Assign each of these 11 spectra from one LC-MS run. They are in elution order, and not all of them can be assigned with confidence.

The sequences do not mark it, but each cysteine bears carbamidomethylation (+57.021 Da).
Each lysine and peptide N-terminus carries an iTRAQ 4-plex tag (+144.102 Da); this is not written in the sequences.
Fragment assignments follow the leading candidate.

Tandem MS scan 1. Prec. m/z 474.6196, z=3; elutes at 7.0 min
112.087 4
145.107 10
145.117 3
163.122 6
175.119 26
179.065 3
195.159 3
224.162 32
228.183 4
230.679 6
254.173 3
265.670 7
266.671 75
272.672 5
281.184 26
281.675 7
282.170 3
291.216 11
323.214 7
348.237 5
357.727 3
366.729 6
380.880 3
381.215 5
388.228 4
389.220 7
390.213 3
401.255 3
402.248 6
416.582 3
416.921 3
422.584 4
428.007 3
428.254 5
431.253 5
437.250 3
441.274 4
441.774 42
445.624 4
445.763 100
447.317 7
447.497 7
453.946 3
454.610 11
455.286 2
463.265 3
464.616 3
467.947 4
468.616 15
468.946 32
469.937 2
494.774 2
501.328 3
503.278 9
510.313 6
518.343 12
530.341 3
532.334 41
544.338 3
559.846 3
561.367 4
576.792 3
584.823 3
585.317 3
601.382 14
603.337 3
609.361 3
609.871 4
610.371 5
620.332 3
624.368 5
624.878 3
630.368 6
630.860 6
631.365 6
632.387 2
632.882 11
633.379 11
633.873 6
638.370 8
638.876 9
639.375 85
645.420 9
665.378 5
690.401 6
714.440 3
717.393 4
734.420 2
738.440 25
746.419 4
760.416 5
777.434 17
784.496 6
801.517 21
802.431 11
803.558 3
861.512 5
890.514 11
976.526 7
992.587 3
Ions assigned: 175.119 -> y1 +R, 447.317 -> y2 +K, 224.162 -> y2^2, 281.184 -> y3^2 +N, 690.401 -> y4 +E, 777.434 -> y5 +S, 389.220 -> y5^2, 890.514 -> y6 +I, 445.763 -> y6^2, 503.278 -> y7^2 +D, 532.334 -> b2 +KD, 266.671 -> b2^2, 645.420 -> b3 +I, 323.214 -> b3^2, 366.729 -> b4^2 +S, 431.253 -> b5^2 +E, 624.368 -> b7^2 +NK, 544.338 -> y3-NH3, 272.672 -> y3-NH3^2, 437.250 -> y6-NH3^2, 714.440 -> b4-H2O, 357.727 -> b4-H2O^2, 468.616 -> prec-H2O^3, 468.946 -> prec-NH3^3, 112.087 -> imm. R-NH3
Call: KDISENKR, 99%
Share of listed intensity explained: 46%; Bonds covered: 7 of 7; Residues whose order the peaks leave open: none

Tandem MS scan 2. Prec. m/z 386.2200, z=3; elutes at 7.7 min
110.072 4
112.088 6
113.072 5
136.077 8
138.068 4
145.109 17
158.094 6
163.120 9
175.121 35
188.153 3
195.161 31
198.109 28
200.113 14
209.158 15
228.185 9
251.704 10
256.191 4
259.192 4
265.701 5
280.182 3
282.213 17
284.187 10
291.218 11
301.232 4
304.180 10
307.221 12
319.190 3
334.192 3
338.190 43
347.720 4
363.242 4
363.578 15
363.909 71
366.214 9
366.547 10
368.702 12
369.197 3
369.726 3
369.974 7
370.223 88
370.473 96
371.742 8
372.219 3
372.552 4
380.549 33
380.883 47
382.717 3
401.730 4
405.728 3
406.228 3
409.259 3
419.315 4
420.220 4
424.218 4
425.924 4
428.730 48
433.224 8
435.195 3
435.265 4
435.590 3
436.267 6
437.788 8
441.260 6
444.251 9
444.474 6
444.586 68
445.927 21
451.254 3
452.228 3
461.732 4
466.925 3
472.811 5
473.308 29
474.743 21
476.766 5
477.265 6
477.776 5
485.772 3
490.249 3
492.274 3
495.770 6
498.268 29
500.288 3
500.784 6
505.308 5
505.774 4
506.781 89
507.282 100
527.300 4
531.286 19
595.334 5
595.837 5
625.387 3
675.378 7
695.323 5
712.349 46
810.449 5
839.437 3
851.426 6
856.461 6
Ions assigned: no ion series assigned
Call: no reliable match

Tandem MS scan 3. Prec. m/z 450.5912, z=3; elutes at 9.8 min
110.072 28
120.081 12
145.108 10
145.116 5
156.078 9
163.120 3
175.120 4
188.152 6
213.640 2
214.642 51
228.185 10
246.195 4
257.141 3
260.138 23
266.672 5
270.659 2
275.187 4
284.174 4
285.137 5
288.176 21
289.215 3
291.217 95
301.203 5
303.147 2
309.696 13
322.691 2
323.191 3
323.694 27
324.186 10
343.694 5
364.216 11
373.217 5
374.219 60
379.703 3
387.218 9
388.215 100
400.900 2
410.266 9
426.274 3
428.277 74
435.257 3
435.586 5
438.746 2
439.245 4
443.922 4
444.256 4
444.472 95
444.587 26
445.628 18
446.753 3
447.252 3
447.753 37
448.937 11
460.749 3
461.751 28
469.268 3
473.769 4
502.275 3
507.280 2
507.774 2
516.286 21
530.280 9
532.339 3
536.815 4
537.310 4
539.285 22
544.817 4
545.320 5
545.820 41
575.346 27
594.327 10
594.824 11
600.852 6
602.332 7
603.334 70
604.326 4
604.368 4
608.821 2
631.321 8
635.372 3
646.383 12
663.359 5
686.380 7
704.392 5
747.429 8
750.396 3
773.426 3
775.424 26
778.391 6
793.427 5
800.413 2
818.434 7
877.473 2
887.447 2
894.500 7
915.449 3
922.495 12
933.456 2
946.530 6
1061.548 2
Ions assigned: 291.217 -> y1 +K, 428.277 -> y2 +H, 214.642 -> y2^2, 575.346 -> y3 +F, 288.176 -> y3^2, 704.392 -> y4 +E, 818.434 -> y5 +N, 545.820 -> y6^2 +K, 364.216 -> y6^3, 260.138 -> b1 +D, 532.339 -> b2 +K, 266.672 -> b2^2, 646.383 -> b3 +N, 323.694 -> b3^2, 775.424 -> b4 +E, 388.215 -> b4^2, 922.495 -> b5 +F, 461.751 -> b5^2, 530.280 -> b6^2 +H, 410.266 -> y2-H2O, 686.380 -> y4-H2O, 343.694 -> y4-H2O^2, 536.815 -> y6-H2O^2, 537.310 -> y6-NH3^2, 379.703 -> b4-NH3^2, 747.429 -> a4, 894.500 -> a5, 444.587 -> prec-H2O^3, 257.141 -> internal FH-CO, 285.137 -> internal FH, 663.359 -> internal KNEF, 110.072 -> imm. H, 120.081 -> imm. F
Call: DKNEFHK, 99%
Share of listed intensity explained: 54%; Bonds covered: 6 of 6; Residues whose order the peaks leave open: none

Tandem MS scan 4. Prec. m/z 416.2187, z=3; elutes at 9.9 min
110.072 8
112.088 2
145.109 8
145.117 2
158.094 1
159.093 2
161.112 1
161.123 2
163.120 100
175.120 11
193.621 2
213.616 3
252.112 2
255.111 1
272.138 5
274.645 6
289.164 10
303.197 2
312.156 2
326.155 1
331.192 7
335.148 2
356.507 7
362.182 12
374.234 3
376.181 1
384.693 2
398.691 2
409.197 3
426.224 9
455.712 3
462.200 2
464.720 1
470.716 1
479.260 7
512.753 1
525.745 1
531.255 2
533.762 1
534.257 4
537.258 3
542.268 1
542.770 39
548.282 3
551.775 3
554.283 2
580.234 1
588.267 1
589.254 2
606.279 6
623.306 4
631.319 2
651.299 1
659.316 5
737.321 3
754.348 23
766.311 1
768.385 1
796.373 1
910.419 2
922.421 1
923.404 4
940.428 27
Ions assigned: no ion series assigned
Call: no peptide assigned

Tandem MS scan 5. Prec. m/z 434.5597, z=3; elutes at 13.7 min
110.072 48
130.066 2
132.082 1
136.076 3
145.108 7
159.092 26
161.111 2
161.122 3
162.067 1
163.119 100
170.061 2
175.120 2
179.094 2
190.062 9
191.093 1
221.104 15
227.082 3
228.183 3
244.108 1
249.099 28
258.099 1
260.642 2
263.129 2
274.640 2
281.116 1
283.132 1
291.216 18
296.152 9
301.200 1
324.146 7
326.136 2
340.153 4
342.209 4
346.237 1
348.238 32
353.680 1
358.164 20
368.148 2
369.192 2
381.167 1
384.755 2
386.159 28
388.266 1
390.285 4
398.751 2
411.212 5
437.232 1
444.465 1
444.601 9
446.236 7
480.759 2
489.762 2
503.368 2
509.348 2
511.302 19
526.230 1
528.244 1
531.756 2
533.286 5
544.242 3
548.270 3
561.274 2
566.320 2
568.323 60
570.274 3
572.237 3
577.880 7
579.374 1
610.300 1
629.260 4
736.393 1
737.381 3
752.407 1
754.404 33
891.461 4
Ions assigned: no ion series assigned
Call: none found

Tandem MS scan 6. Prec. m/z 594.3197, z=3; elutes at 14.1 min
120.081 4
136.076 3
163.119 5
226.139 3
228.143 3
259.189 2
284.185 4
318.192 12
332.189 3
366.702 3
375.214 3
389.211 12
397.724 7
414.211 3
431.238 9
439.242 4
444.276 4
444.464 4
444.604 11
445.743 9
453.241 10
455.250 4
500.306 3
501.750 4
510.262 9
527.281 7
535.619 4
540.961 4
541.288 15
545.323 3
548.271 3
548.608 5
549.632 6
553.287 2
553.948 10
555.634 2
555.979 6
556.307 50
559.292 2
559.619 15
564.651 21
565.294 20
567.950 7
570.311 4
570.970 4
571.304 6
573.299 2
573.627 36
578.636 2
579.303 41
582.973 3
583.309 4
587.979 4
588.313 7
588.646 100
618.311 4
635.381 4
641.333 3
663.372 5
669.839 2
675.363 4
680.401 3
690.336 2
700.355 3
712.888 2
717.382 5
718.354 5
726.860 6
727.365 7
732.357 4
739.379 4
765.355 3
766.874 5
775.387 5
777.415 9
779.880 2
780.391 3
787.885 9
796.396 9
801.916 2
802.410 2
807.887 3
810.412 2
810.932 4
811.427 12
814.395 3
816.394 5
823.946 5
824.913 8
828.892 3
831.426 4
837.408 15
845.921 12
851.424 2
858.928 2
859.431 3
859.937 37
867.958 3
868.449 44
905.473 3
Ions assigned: no ion series assigned
Call: unassigned

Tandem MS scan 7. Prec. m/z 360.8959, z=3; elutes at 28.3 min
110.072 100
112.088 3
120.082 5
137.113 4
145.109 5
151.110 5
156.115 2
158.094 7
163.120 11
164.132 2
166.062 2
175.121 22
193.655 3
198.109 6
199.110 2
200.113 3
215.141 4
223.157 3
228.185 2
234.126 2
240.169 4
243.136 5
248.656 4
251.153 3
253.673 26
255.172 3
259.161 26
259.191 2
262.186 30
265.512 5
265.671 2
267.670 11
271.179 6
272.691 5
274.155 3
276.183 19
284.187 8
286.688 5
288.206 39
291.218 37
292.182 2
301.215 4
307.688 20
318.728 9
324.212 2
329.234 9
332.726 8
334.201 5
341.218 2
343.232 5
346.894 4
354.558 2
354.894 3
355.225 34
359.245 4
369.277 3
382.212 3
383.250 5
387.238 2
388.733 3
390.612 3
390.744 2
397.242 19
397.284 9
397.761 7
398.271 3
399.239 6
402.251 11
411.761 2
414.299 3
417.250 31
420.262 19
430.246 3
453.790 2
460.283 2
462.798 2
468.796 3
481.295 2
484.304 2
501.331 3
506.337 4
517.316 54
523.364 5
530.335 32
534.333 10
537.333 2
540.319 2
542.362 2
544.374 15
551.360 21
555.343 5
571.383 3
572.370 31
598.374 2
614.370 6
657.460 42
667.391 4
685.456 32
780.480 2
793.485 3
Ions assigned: 175.121 -> y1 +R, 288.206 -> y2 +L, 417.250 -> y3 +E, 530.335 -> y4 +L, 265.671 -> y4^2, 667.391 -> y5 +H, 334.201 -> y5^2, 780.480 -> y6 +I, 390.744 -> y6^2, 301.215 -> b1 +R, 151.110 -> b1^2, 414.299 -> b2 +I, 551.360 -> b3 +H, 276.183 -> b3^2, 332.726 -> b4^2 +L, 793.485 -> b5 +E, 453.790 -> b6^2 +L, 158.094 -> y1-NH3, 271.179 -> y2-NH3, 399.239 -> y3-H2O, 534.333 -> b3-NH3, 267.670 -> b3-NH3^2, 324.212 -> b4-NH3^2, 388.733 -> b5-NH3^2, 523.364 -> a3, 354.894 -> prec-H2O^3, 355.225 -> prec-NH3^3, 215.141 -> internal LE-CO, 223.157 -> internal IH-CO, 243.136 -> internal LE, 251.153 -> internal IH, 110.072 -> imm. H, 112.088 -> imm. R-NH3
Call: RIHLELR, 99%
Share of listed intensity explained: 42%; Bonds covered: 6 of 6; Residues whose order the peaks leave open: none

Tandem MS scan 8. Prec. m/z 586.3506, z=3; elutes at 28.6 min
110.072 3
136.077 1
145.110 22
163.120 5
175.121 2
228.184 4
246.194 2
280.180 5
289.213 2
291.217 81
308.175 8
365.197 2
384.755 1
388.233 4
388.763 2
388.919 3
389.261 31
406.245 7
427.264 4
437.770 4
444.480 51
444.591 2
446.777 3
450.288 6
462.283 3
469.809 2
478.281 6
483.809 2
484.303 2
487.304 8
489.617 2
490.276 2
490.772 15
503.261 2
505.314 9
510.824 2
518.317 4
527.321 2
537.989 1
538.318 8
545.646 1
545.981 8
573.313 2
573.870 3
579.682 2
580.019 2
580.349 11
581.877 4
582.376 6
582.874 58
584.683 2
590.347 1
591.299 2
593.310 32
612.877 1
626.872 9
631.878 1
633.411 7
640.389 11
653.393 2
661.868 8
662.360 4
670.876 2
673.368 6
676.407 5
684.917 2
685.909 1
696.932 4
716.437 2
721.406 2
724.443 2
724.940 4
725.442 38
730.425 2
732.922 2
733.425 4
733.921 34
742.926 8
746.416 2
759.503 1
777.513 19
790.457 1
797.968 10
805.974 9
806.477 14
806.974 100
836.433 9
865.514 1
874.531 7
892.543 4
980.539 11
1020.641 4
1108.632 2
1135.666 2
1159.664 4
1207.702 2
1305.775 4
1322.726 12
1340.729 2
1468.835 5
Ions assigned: 291.217 -> y1 +K, 406.245 -> y2 +D, 505.314 -> y3 +V, 777.513 -> y4 +K, 389.261 -> y4^2, 892.543 -> y5 +D, 446.777 -> y5^2, 582.874 -> y6^2 +K, 640.389 -> y7^2 +D, 427.264 -> y7^3, 696.932 -> y8^2 +I, 725.442 -> y9^2 +G, 308.175 -> b1 +Y, 365.197 -> b2 +G, 478.281 -> b3 +I, 593.310 -> b4 +D, 865.514 -> b5 +K, 980.539 -> b6 +D, 490.772 -> b6^2, 626.872 -> b7^2 +K, 676.407 -> b8^2 +V, 733.921 -> b9^2 +D, 388.233 -> y2-H2O, 487.304 -> y3-H2O, 759.503 -> y4-H2O, 874.531 -> y5-H2O, 437.770 -> y5-H2O^2, 573.870 -> y6-H2O^2, 631.878 -> y7-NH3^2, 716.437 -> y9-H2O^2, 280.180 -> a1, 450.288 -> a3, 580.349 -> prec-H2O^3, 503.261 -> internal DKD, 136.077 -> imm. Y, 145.110 -> tag ion
Call: YGIDKDKVDK, 99%
Share of listed intensity explained: 56%; Bonds covered: 9 of 9; Residues whose order the peaks leave open: none

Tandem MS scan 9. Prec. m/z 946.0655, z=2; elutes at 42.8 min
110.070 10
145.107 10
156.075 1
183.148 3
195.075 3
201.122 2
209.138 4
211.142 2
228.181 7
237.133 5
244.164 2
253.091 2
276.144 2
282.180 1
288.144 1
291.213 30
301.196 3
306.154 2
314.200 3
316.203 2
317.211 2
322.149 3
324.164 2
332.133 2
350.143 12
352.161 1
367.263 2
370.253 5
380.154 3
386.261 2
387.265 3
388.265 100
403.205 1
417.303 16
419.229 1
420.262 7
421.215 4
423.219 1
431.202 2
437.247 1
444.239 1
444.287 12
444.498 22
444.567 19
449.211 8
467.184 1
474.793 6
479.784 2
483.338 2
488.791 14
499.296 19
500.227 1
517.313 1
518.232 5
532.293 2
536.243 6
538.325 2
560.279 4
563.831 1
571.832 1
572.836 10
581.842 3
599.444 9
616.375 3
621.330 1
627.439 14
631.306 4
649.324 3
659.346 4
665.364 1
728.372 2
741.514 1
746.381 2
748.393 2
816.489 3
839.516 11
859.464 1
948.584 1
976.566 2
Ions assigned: 291.213 -> y1 +K, 388.265 -> y2 +P, 616.375 -> y4 +VE, 816.489 -> y6 +SI, 417.303 -> b1 +K, 627.439 -> b3 +PL, 839.516 -> b5 +PD, 488.791 -> b6^2 +H, 538.325 -> b7^2 +V, 581.842 -> b8^2 +S, 370.253 -> y2-H2O, 499.296 -> y3-H2O, 479.784 -> b6-H2O^2, 572.836 -> b8-H2O^2, 599.444 -> a3, 183.148 -> internal PL-CO, 201.122 -> internal SI, 209.138 -> internal HV-CO, 211.142 -> internal PL, 237.133 -> internal HV, 253.091 -> internal DH, 306.154 -> internal HVS-H2O, 324.164 -> internal HVS, 350.143 -> internal PDH, 352.161 -> internal DHV, 423.219 -> internal PLPD, 437.247 -> internal HVSI, 449.211 -> internal PDHV, 536.243 -> internal PDHVS, 560.279 -> internal PLPDH, 649.324 -> internal PDHVSI, 659.346 -> internal PLPDHV, 110.070 -> imm. H, 145.107 -> tag ion
Call: KPLPDHVSIVEPK, 99%
Share of listed intensity explained: 68%; Bonds covered: 9 of 12; Residues whose order the peaks leave open: P2-L3, P4-D5, V10-E11

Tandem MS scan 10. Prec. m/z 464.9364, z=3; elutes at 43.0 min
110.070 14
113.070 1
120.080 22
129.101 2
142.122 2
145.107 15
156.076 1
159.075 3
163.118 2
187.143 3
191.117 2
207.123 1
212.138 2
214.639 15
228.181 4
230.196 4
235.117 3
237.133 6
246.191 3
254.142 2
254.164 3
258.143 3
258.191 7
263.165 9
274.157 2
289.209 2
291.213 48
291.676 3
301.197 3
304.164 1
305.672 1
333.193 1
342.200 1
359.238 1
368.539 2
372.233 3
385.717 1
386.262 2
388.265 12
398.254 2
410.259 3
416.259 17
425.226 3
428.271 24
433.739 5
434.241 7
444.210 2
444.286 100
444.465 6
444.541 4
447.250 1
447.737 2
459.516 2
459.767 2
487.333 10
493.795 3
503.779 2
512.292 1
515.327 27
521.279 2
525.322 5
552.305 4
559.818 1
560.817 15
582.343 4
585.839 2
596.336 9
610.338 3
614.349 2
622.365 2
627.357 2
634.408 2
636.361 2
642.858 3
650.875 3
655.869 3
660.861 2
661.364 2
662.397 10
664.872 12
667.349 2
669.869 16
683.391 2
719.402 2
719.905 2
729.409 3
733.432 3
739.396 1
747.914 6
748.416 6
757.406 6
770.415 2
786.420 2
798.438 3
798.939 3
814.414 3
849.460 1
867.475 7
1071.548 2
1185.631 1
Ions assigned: no ion series assigned
Call: unknown

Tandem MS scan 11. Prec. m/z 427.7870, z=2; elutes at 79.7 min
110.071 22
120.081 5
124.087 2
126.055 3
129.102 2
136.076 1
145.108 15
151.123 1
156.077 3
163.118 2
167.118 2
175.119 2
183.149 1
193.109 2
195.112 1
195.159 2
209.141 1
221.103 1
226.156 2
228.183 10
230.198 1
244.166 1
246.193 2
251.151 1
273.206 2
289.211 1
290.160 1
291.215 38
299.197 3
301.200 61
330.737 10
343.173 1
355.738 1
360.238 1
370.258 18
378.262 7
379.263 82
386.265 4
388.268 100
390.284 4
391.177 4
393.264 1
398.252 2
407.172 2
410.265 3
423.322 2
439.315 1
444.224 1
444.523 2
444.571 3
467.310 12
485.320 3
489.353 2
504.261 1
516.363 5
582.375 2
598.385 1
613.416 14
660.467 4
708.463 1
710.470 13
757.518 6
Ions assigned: no ion series assigned
Call: no confident match

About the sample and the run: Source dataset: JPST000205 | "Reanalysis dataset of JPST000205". Sampled organism(s): Homo sapiens. Digestion of the proteins employed trypsin. The instrument in this experiment was LTQ Orbitrap Velos.